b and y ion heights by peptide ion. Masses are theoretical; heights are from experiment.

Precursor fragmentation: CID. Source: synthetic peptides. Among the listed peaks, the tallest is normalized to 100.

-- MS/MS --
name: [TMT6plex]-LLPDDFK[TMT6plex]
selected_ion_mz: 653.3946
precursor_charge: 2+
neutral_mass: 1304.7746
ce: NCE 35
343.2543 | 49% (b1)
376.2757 | 5% (y1)
425.7290 | 2% (y5²⁺)
456.3383 | 61% (b2)
482.2711 | 2% (y6²⁺)
523.3442 | 89% (y2)
638.3711 | 34% (y3)
668.4180 | 31% (b4)
753.3980 | 3% (y4)
783.4450 | 71% (b5)
850.4508 | 100% (y5)
930.5134 | 3% (b6)
963.5349 | 33% (y6)

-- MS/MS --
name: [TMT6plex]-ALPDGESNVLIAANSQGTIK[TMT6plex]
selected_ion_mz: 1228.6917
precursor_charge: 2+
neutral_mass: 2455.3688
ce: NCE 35
376.2757 | 17% (y1)
414.2914 | 25% (b2)
489.3598 | 8% (y2)
511.3441 | 1% (b3)
590.4075 | 5% (y3)
626.3711 | 75% (b4)
647.4290 | 19% (y4)
683.3926 | 3% (b5)
775.4875 | 7% (y5)
812.4351 | 24% (b6)
862.5195 | 20% (y6)
887.4990 | 2% (y15²⁺)
899.4672 | 4% (b7)
976.5625 | 30% (y7)
1013.5101 | 25% (b8)
1022.0496 | 8% (y18²⁺)
1047.5996 | 46% (y8)
1078.5917 | 8% (y19²⁺)
1112.5785 | 54% (b9)
1118.6367 | 100% (y9)
1231.7208 | 5% (y10)
1338.7467 | 70% (b11)
1344.8048 | 50% (y11)
1409.7838 | 36% (b12)
1443.8733 | 12% (y12)
1480.8209 | 25% (b13)
1557.9161 | 11% (y13)
1594.8638 | 16% (b14)
1644.9482 | 18% (y14)
1681.8959 | 6% (b15)
1773.9908 | 2% (y15)
1809.9545 | 7% (b16)
1831.0122 | 75% (y16)
1866.9758 | 4% (b17)
1946.0392 | 2% (y17)
1968.0236 | 6% (b18)

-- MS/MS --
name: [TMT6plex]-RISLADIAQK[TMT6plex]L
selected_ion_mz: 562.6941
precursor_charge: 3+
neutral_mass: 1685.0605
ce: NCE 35
386.2713 | 3% (b1)
443.2714 | 100% (b6²⁺)
489.3598 | 12% (y2)
499.8134 | 17% (b7²⁺)
535.3320 | 21% (b8²⁺)
550.8475 | 1% (y8²⁺)
599.3613 | 15% (b9²⁺)
617.4184 | 11% (y3)
688.4555 | 13% (y4)
699.4715 | 1% (b4)
770.5086 | 1% (b5)
777.9902 | 4% (b10²⁺)
801.5396 | 19% (y5)
885.5355 | 3% (b6)
998.6196 | 2% (b7)
1069.6567 | 2% (b8)

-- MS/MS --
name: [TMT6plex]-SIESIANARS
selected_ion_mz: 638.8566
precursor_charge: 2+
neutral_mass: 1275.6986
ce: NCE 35
317.2022 | 50% (b1)
333.1881 | 12% (y3)
430.2863 | 38% (b2)
447.2310 | 6% (y4)
518.2681 | 25% (y5)
559.3289 | 100% (b3)
631.3522 | 50% (y6)
646.3609 | 38% (b4)
718.3842 | 69% (y7)
759.4450 | 44% (b5)
830.4821 | 50% (b6)
847.4268 | 31% (y8)
944.5250 | 19% (b7)
960.5109 | 19% (y9)
1015.5621 | 12% (b8)

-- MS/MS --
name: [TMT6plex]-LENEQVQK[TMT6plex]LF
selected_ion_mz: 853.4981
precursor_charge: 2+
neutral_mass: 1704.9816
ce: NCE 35
343.2543 | 7% (b1)
472.2969 | 16% (b2)
586.3398 | 7% (b3)
636.4282 | 12% (y3)
714.4166 | 100% (b8²⁺)
715.3824 | 20% (b4)
764.4868 | 15% (y4)
770.9586 | 82% (b9²⁺)
843.4410 | 9% (b5)
863.5552 | 8% (y5)
942.5094 | 16% (b6)
991.6138 | 13% (y6)
1070.5680 | 15% (b7)
1120.6564 | 6% (y7)
1234.6993 | 18% (y8)
1363.7419 | 13% (y9)

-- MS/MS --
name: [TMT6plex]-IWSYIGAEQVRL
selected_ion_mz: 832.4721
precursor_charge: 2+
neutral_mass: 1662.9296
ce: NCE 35
288.2030 | 3% (y2)
343.2543 | 68% (b1)
358.2085 | 1% (y6²⁺)
386.7192 | 2% (y7²⁺)
387.2714 | 2% (y3)
515.3300 | 44% (y4)
524.7929 | 1% (y9²⁺)
529.3336 | 26% (b2)
616.3656 | 41% (b3)
644.3726 | 11% (y5)
661.3486 | 7% (y11²⁺)
715.4097 | 15% (y6)
766.9248 | 39% (b11²⁺)
772.4312 | 74% (y7)
779.4290 | 73% (b4)
885.5153 | 34% (y8)
892.5130 | 49% (b5)
949.5345 | 23% (b6)
1020.5716 | 22% (b7)
1048.5786 | 32% (y9)
1135.6106 | 50% (y10)
1149.6141 | 38% (b8)
1277.6727 | 12% (b9)
1321.6899 | 100% (y11)
1376.7412 | 7% (b10)

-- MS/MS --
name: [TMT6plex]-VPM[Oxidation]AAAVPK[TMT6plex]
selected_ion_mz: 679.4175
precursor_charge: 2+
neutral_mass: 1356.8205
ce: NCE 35
329.2386 | 66% (b1)
376.2757 | 6% (y1)
473.3285 | 100% (y2)
515.3018 | 21% (y8²⁺)
572.3969 | 14% (y3)
573.3268 | 6% (b3)
643.4340 | 14% (y4)
644.3639 | 8% (b4)
714.4711 | 8% (y5)
715.4010 | 8% (b5)
785.5082 | 9% (y6)
786.4381 | 12% (b6)
885.5065 | 27% (b7)
932.5436 | 1% (y7)
982.5593 | 1% (b8)
1029.5964 | 60% (y8)

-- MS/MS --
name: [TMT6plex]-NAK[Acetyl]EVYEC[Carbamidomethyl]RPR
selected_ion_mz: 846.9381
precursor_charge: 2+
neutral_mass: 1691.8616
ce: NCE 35
272.1717 | 15% (y2)
344.2131 | 17% (b1)
415.2502 | 15% (b2)
428.2728 | 4% (y3)
490.2426 | 1% (y7²⁺)
554.7639 | 2% (y8²⁺)
585.3558 | 26% (b3)
588.3035 | 60% (y4)
633.3053 | 2% (b8²⁺)
639.8166 | 4% (y9²⁺)
675.3351 | 14% (y10²⁺)
711.3559 | 32% (b9²⁺)
714.3984 | 71% (b4)
717.3461 | 8% (y5)
759.8823 | 17% (b10²⁺)
813.4668 | 44% (b5)
880.4094 | 11% (y6)
976.5301 | 28% (b6)
979.4778 | 25% (y7)
1105.5728 | 100% (b7)
1108.5204 | 7% (y8)
1265.6034 | 7% (b8)
1278.6260 | 5% (y9)
1349.6631 | 5% (y10)
1421.7045 | 20% (b9)
1518.7572 | 8% (b10)